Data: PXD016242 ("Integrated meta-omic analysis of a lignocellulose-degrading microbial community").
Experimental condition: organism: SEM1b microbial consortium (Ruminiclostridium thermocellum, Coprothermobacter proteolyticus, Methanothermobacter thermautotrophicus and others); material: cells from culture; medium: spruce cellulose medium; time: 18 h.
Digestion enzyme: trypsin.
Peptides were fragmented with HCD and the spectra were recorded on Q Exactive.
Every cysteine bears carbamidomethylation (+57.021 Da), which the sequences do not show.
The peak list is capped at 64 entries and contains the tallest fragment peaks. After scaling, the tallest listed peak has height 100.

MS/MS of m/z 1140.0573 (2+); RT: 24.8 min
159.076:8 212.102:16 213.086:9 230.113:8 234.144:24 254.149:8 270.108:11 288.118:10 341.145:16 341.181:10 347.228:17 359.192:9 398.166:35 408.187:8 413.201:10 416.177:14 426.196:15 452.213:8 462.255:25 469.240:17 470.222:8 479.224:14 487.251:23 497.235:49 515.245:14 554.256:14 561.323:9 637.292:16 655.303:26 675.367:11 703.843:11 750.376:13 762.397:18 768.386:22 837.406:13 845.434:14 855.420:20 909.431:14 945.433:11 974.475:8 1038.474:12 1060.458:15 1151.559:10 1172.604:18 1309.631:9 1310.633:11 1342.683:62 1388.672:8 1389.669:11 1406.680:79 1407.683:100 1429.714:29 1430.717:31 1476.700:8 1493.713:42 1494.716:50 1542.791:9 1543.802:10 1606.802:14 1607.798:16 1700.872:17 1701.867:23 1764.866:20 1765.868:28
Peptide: AGTEGVGTLSPGTLEM[+15.9949]SNVDLSK
P(correct): 99%
Modified residues: oxidation on M16; Monoisotopic mass: 2278.0999 Da; Explained intensity: 84%; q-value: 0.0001; From protein: Flagellar hook protein FlgE (Cthe_0474, A3DCN3); Protein positions: 384-406; Protein's organism: Acetivibrio thermocellus; Order not fixed by the main ion series: A1-T3, E4-G5, G7-T8, G12-T13, S22-K23
Fragment matches: 159.076 (internal GT), 212.102 (b(3)-H2O), 230.113 (b(3)), 234.144 (y(2)), 270.108 (internal GTE-H2O), 288.118 (internal GTE), 341.145 (b(4)-H2O), 347.228 (y(3)), 359.192 (internal GTLS), 398.166 (b(5)-H2O), 416.177 (b(5)), 462.255 (y(4)), 487.251 (a(6)), 497.235 (b(6)-H2O), 515.245 (b(6)), 554.256 (b(7)-H2O), 561.323 (y(5)), 655.303 (b(8)-H2O), 675.367 (y(6)), 703.843 (y(13)^2), 762.397 (y(7)), 768.386 (b(9)-H2O), 845.434 (y(8)-CH4SO), 855.420 (b(10)-H2O), 909.431 (y(8)), 974.475 (y(9)-CH4SO), 1038.474 (y(9)), 1151.559 (y(10)), 1309.631 (y(12)), 1310.633 (y(12) iso1), 1342.683 (y(13)-CH4SO), 1388.672 (y(13)-H2O), 1389.669 (y(13)-H2O iso1), 1406.680 (y(13)), 1407.683 (y(13) iso1), 1429.714 (y(14)-CH4SO), 1430.717 (y(14)-CH4SO iso1), 1493.713 (y(14)), 1494.716 (y(14) iso1), 1542.791 (y(15)-CH4SO), 1543.802 (y(15)-CH4SO iso1), 1606.802 (y(15)), 1607.798 (y(15) iso1), 1700.872 (y(17)-CH4SO), 1701.867 (y(17)-CH4SO iso1), 1764.866 (y(17)), 1765.868 (y(17) iso1)